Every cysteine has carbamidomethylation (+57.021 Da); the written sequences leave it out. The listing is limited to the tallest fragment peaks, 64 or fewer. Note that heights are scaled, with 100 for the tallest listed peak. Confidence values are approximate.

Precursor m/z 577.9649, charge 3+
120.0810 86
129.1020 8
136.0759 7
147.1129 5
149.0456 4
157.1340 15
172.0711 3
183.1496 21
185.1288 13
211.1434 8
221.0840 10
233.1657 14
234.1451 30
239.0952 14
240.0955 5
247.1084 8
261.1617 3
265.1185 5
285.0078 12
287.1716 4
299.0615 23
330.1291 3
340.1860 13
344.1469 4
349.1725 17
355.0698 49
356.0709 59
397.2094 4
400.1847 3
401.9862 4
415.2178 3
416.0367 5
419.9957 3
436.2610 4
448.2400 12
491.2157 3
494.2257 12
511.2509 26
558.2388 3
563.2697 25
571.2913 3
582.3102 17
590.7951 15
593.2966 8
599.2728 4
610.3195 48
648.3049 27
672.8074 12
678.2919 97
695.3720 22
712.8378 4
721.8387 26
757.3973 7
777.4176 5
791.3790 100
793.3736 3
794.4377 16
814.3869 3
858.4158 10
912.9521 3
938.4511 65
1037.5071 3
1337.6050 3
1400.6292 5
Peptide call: LAPIEGNVFIDDVDSK
Certainty: almost certain
Competing matches: none
Modified residues: none; Chemical formula: C77H122N18O27; Theoretical neutral mass: 1730.8727 Da; Explained intensity: 64%; Backbone bonds with an ion: 10 of 15; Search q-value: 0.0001; Precursor neutral mass: 1730.873 Da; Residues the ladder does not order: L1-A2, P3-N7
Peaks accounted for: y1 147.11; y2 234.15; y3 349.17; y4 448.24; y5 563.27; y6 678.29; y7 791.38; y8 938.45; y9 1037.51; b2 185.13; b7 695.37; b8 794.44; y1-H2O 129.10; b8-NH3 777.42; a2 157.13; internal-GN 172.07; internal-PI-CO 183.15; internal-PI 211.14; internal-FI-CO 233.17; internal-FI 261.16; internal-DDV 330.13; internal-PIE 340.19; internal-IDD 344.15; internal-PIEG 397.21; internal-EGNV 400.18; internal-FIDD 491.22; internal-PIEGN 511.25; internal-PIEGNV 610.32; Imm-F 120.08

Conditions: Organisms in this study: Spodoptera frugiperda and Trichoplusia ni. Sample details: strain: High Five; material: cells; extract: tryptic peptides, high pH reversed-phase prefractionated; method: MaxQuant Andromeda peak list, HCD FTMS. For digestion, trypsin was used. Where isotope peaks gave a fragment's charge, it was converted to its singly charged m/z.